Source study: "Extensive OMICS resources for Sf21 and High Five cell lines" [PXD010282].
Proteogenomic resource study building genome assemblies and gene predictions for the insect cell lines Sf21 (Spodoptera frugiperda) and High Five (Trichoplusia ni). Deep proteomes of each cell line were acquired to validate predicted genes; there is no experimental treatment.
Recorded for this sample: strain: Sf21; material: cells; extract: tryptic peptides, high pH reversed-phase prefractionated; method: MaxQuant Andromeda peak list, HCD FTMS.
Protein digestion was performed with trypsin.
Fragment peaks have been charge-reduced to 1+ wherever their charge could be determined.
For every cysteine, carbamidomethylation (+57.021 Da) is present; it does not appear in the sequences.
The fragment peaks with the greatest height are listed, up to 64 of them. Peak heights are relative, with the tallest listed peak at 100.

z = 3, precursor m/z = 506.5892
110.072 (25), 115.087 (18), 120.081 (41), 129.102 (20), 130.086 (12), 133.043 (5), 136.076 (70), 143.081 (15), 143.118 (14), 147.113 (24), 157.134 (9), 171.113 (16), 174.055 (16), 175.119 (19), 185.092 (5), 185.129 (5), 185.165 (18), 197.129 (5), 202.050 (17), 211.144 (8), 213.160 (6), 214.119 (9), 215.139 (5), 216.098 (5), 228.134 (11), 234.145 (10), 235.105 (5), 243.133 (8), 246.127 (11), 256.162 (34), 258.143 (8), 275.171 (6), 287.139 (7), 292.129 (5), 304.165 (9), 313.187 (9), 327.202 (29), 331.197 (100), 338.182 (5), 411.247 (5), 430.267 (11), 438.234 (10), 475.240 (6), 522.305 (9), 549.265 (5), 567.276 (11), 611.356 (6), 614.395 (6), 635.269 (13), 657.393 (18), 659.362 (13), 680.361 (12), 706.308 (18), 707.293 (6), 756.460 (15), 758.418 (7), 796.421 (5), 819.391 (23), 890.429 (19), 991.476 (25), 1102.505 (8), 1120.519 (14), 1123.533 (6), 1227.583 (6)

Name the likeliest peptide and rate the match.
LGGGLETALACHYR
Reliability: almost certain, 99%

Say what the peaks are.
110.072 [immonium H], 133.043 [immonium C(cam)], 136.076 [immonium Y], 143.118 [a2], 171.113 [b2], 175.119 [y1], 228.134 [b3], 338.182 [y2], 475.240 [y3], 635.269 [y4], 706.308 [y5], 819.391 [y6], 890.429 [y7], 991.476 [y8], 1102.505 [y9-H2O], 1120.519 [y9]

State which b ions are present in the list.
b2 and b3.

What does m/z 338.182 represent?
Ion y2 is the peak at m/z 338.182: the last 2 residues (YR), charge 1+.